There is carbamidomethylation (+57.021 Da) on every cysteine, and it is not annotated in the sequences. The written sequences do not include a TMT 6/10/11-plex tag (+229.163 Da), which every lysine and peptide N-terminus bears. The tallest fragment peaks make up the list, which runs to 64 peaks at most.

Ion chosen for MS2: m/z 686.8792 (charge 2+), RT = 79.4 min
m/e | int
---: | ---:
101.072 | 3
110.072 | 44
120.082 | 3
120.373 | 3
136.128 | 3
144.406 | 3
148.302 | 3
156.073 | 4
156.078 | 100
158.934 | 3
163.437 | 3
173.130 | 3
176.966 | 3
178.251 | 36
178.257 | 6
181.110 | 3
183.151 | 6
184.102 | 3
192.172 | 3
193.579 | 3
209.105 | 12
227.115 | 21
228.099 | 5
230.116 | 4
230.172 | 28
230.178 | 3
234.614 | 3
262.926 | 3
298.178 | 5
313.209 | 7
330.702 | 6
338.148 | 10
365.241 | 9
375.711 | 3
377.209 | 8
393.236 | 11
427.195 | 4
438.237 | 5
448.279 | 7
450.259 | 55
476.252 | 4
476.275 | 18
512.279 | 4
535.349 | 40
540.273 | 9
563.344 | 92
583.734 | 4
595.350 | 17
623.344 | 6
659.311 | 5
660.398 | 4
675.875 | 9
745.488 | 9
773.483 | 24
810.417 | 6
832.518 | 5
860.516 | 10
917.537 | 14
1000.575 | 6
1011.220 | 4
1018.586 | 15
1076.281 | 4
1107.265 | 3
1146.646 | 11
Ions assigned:
156.08  y1
227.12  y2
810.42  y8
393.24  b1
450.26  b2
563.34  b3
660.40  b4
773.48  b5
860.52  b6
917.54  b7
1018.59  b8
1146.65  b9
209.11  y2-H2O
338.15  y3-NH3
1000.58  b8-H2O
365.24  a1
535.35  a3
745.49  a5
832.52  a6
230.12  internal TQ
298.18  internal PLS
101.07  imm Q
110.07  imm H
230.17  intact tag
Ranked matches:
* YGIPLSGTQAH, probability 0.99
PTMs: only the fixed ones | Protein's organism: Desulfitobacterium hafniense | Observed mass: 1371.744 Da | Termini: one end was not made by the enzyme | Order not fixed by the main ion series: none

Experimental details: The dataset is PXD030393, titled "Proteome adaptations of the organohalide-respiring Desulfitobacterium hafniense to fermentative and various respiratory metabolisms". The analysed material came from Desulfitobacterium hafniense DCB-2. Conditions of this sample: strain: DCB-2; material: cells; extract: OFF-Gel peptide fraction; fraction: 10. Peptides were produced with trypsin as the protease. Run on Orbitrap Fusion Lumos, fragmented with HCD.